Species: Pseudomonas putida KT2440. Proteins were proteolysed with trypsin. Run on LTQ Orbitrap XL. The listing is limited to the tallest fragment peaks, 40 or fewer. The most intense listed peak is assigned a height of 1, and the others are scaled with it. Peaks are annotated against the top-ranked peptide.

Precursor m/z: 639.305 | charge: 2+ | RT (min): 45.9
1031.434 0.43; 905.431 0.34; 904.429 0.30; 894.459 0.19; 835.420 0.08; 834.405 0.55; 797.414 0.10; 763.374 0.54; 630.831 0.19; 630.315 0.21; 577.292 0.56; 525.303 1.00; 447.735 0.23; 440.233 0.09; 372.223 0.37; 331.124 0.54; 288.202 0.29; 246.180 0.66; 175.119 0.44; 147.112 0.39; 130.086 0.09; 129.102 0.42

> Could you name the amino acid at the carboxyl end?
That is arginine (R).

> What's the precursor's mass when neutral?
Take the m/z, subtract 1.00728, multiply what remains by 2, and you get 1276.595 Da.

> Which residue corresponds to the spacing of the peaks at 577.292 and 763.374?
The two peaks differ by 186.082; this matches tryptophan (W), residue mass 186.079.

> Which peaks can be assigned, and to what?
y1 +R 175.119
y3 +QH 440.233
y4 +H 577.292
y5 +W 763.374
y6 +A 834.405
b4 331.124
prec-H2O++ 630.315

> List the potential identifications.
TGGDIAWHQHR (90%)

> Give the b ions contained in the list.
b4.

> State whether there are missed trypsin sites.
No site was missed.